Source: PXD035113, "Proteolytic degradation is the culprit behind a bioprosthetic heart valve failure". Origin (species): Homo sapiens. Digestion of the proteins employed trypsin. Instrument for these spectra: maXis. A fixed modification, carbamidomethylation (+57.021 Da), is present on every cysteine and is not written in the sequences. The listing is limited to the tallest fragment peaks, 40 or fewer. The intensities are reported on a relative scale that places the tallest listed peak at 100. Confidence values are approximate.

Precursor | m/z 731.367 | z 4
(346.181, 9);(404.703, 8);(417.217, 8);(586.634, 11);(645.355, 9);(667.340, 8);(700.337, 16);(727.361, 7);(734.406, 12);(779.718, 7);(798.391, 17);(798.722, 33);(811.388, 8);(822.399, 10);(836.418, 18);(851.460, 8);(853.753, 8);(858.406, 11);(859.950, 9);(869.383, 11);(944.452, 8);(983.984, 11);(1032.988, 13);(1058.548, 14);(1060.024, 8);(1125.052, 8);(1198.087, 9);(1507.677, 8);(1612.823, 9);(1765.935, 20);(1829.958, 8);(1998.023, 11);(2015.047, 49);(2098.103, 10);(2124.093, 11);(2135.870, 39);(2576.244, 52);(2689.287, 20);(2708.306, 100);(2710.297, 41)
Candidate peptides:
  TLMALGSLAVTKNDGHYRGDPNWFMK | 90%
Chemical formula: C130H200N36O37S2 | Calculated mass: 2921.4317 Da | Bonds covered: 8 of 25 | Species: Homo sapiens | Neutral mass: 2921.439 Da | Order not fixed by the main ion series: T1-L2, G6-S7, L8-A9, V10-D14, G15-D20, P21-K26
Fragment assignments: [(346.181, "b3"), (417.217, "b4"), (798.391, "y21+++"), (798.722, "y21+++ iso1"), (822.399, "y6"), (1032.988, "y17++"), (1125.052, "y19++"), (1507.677, "y12"), (2708.306, "y24")]